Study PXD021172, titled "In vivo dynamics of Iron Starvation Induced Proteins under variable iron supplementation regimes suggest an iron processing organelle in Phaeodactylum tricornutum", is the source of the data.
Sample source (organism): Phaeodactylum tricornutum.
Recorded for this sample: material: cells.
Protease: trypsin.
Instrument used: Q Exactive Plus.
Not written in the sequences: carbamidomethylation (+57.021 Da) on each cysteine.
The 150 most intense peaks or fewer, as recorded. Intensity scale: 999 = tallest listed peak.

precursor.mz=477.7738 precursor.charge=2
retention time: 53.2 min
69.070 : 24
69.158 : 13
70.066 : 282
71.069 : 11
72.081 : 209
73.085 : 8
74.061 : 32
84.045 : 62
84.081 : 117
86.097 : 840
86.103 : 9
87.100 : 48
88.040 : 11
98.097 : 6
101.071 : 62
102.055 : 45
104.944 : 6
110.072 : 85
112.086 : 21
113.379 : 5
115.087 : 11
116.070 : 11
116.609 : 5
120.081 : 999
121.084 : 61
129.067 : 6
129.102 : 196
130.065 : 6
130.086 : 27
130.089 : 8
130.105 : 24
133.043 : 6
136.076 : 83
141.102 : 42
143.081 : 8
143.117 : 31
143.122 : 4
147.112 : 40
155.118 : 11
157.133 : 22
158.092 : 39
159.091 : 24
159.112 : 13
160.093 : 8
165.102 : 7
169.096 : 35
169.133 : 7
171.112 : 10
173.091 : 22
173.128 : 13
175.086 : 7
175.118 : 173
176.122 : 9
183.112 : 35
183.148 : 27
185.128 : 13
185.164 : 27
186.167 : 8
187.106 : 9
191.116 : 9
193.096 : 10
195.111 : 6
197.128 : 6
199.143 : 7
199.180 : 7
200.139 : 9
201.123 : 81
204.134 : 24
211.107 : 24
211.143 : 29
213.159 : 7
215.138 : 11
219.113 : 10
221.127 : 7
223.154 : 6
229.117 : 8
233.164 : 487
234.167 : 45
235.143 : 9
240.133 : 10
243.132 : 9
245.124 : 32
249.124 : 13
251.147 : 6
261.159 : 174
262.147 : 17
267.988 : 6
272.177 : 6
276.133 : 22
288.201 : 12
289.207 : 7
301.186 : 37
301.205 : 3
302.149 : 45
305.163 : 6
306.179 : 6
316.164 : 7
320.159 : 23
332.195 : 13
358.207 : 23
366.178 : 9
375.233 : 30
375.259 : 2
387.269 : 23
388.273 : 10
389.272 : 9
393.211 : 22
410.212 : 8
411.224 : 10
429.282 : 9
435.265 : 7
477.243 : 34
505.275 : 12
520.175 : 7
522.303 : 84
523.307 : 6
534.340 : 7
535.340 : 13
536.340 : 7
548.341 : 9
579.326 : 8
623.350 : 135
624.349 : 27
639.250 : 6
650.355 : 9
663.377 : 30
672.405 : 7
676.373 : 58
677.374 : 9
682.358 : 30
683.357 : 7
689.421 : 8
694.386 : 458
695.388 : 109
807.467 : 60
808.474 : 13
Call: FLATFLSR
Assignment confidence: near certain, 99%
Mods: none; Elemental formula: C46H71N11O11; Calculated monoisotopic mass: 953.5335 Da; Mass error: -0.4 ppm; Intensity explained: 65%; Bonds covered: 7 of 7; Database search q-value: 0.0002
Identified fragments: 74.061 immonium T, 86.097 immonium L/I, 87.100 immonium L/I isotope, 112.086 immonium R-17, 120.081 immonium F, 121.084 immonium F isotope, 157.133 int. LA-28, 158.092 y1-17, 173.091 int. AT, 173.128 int. LS-28, 175.118 y1, 176.122 y1 isotope, 183.112 int. LS-18, 185.128 int. LA, 201.123 int. LS, 221.127 int. TF-28, 233.164 a2, 234.167 a2 isotope, 245.124 y2-17, 249.124 int. TF, 261.159 b2, 262.147 y2, 302.149 int. ATF-18, 320.159 int. ATF, 332.195 b3, 358.207 y3-17, 375.233 y3, 505.275 y4-17, 522.303 y4, 523.307 y4 isotope, 623.350 y5, 624.349 y5 isotope, 676.373 y6-18, 677.374 y6-18 isotope, 694.386 y6, 695.388 y6 isotope, 807.467 y7, 808.474 y7 isotope